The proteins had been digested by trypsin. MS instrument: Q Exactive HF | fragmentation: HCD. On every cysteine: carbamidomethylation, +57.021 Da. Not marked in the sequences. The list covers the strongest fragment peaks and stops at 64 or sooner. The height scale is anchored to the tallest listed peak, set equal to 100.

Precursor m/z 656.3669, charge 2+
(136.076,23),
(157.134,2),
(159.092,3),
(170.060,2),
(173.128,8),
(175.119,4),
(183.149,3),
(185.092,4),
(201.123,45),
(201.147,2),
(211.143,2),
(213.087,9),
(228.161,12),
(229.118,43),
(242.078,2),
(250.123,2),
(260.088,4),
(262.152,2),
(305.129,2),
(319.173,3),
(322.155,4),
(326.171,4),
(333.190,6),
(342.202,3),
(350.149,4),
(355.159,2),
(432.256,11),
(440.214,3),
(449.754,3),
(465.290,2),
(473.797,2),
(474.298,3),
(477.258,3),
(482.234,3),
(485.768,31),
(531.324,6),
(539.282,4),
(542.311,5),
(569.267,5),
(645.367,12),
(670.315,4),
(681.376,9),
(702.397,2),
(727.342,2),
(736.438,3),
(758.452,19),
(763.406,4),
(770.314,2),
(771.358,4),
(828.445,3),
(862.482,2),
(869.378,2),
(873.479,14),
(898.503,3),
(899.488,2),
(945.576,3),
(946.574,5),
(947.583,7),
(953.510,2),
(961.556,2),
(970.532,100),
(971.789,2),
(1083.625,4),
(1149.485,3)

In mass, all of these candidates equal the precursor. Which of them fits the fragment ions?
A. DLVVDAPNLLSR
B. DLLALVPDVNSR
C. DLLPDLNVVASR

The answer is C, DLLPDLNVVASR. Matched b and y fragment ions: 5 for A, 9 for B and 14 for C.

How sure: confident, 99%
Fragment ions:
175.119,y1
262.152,y2
333.190,y3
432.256,y4
531.324,y5
645.367,y6
758.452,y7
873.479,y8
970.532,y9
485.768,y9(2+)
1083.625,y10
542.311,y10(2+)
229.118,b2
342.202,b3
953.510,y9-NH3
477.258,y9-NH3(2+)
763.406,b7-H2O
201.123,a2
183.149,int LP-CO
185.092,int PD-CO
211.143,int LP
213.087,int PD
326.171,int LPD
440.214,int PDLN
539.282,int PDLNV